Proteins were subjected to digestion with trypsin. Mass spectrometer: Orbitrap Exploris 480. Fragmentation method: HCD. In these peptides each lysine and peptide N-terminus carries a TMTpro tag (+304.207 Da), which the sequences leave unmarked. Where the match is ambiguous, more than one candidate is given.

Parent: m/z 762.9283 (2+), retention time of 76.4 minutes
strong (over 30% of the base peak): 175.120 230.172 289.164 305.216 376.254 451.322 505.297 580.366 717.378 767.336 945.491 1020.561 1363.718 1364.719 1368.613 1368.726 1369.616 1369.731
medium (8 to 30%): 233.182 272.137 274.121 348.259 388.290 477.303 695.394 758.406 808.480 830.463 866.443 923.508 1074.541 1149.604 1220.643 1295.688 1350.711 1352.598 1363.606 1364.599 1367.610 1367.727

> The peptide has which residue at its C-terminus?
That is lysine (K).

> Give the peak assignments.
y1 451.322, y2 580.366, y3 695.394, y4 808.480, y5 923.508, y6 1020.561, y7 1149.604, b1 376.254, b2 505.297, b4 717.378, b5 830.463, b6 945.491, b7 1074.541, a1 348.259, a2 477.303, cleaved tag 305.216

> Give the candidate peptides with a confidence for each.
AEPDLDEK
Estimated confidence: 0.99

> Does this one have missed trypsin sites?
No missed cleavages.

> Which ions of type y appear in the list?
y1, y2, y3, y4, y5, y6 and y7.